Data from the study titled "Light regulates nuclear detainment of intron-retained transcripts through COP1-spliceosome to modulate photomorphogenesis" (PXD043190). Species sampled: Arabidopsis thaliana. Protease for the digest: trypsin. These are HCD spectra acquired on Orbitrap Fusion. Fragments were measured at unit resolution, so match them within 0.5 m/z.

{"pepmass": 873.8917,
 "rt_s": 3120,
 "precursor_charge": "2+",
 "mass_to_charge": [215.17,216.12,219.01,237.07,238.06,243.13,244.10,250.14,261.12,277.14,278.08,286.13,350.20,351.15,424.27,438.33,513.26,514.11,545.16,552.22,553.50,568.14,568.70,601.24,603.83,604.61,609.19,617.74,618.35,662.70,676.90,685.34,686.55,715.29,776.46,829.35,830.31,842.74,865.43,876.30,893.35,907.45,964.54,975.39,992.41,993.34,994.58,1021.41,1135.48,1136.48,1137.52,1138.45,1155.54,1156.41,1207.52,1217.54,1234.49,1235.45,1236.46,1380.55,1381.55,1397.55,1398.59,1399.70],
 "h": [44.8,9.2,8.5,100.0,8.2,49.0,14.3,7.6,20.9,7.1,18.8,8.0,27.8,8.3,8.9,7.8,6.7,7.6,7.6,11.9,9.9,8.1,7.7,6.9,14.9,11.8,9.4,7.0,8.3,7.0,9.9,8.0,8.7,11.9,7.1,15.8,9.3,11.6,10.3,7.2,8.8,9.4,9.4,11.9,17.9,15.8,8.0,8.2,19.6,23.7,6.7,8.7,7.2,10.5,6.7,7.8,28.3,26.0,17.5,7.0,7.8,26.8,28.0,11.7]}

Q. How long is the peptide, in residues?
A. 14 residues in total.

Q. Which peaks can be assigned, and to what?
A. 237.07 = y2 +M(+15.99)A; 350.20 = y3 +I; 513.26 = y4 +Y; 243.13 = b2 +LE; 1021.41 = b8; 1135.48 = b9 +N; 1234.49 = b10 +V; 617.74 = b10 2+; 1397.55 = b11 +Y; 829.35 = b13 2+ +IM(+15.99); 219.01 = y2-H2O; 1217.54 = b10-NH3; 1380.55 = b11-NH3; 215.17 = a2; 351.15 = y3 iso1; 1235.45 = b10 iso1; 1398.59 = b11 iso1

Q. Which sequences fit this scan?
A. LEYNYNSHNVYIM(+15.99)A
Reliability: 0.99